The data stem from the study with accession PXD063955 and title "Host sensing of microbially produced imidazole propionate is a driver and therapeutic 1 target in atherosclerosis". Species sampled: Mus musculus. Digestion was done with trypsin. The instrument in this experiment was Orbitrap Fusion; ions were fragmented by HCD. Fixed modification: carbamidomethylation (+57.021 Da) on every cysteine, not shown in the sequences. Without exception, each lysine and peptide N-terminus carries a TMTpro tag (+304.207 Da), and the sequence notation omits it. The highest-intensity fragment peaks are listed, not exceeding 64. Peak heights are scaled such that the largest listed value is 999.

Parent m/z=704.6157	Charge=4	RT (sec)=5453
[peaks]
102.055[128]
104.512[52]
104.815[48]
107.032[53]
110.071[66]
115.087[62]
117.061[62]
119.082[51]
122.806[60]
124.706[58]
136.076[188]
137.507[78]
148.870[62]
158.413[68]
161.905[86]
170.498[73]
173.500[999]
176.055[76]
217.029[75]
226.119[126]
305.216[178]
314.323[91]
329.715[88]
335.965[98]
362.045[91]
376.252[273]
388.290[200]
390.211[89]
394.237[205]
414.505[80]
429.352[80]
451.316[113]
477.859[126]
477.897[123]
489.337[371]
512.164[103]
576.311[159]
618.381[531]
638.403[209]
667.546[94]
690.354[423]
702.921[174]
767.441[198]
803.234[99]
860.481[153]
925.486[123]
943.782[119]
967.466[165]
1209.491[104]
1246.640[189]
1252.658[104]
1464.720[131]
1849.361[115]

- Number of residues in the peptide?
  A total of 19 residues.

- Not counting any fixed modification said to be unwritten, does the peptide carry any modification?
  No, none to report.

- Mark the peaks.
  m/z 390.211: y3 +NTR
m/z 576.311: y5 +SV
m/z 690.354: y6 +N
m/z 967.466: y8 +NY
m/z 376.252: b1 +A
m/z 489.337: b2 +I
m/z 618.381: b3 +E
m/z 638.403: b6(2+) +PQK
m/z 702.921: b7(2+) +E
m/z 767.441: b8(2+) +E
m/z 860.481: b10(2+) +AD
m/z 102.055: immonium E
m/z 136.076: immonium Y
m/z 305.216: cleaved tag

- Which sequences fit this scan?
  AIEPQKEEADENYNSVNTR [very strong]

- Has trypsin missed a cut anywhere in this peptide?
  The enzyme failed to cut after K6, giving a count of 1.

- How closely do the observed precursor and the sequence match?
  Error in ppm: +2.0 (calculated m/z 704.6143).